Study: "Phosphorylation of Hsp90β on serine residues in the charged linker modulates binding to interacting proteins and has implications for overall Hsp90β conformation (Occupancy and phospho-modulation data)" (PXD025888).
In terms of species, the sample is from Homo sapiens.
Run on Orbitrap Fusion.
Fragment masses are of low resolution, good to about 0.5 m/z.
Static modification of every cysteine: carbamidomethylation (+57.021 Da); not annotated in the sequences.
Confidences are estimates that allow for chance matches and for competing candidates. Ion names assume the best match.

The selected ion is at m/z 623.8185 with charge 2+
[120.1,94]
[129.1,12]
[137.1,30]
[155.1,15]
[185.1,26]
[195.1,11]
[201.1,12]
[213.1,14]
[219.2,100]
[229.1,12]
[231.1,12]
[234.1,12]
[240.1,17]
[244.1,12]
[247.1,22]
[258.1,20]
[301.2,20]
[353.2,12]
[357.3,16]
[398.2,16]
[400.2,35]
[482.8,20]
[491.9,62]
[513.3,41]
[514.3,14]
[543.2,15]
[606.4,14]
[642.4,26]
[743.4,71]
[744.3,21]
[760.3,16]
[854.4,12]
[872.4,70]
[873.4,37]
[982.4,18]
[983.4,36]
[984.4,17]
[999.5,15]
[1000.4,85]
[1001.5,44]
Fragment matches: 185.1 is y1 +R[Label:13C(6)15N(4)], 400.2 is y3 +SQ, 513.3 is y4 +L, 642.4 is y5 +E, 743.4 is y6 +T, 872.4 is y7 +E, 1000.4 is y8 +Q, 247.1 is b2 +FV, 854.4 is y7-H2O, 982.4 is y8-H2O, 983.4 is y8-NH3, 491.9 is y8-H2O++, 229.1 is b2-H2O, 357.3 is b3-H2O, 219.2 is a2, 514.3 is y4 isotope, 744.3 is y6 isotope, 873.4 is y7 isotope, 984.4 is y8-NH3 isotope, 1001.5 is y8 isotope
Proposed peptide: FVQETELSQR[Label:13C(6)15N(4)]
Certainty: 99%
Calculated monoisotopic mass: 1245.6229 Da
Share of listed intensity explained: 66%
Backbone bonds with an ion: 7 of 9
Protein match: Condensin-2 complex subunit H2 (NCAPH2, Q6IBW4)
Taxon: Homo sapiens
Order not fixed by the main ion series: F1-V2, S8-Q9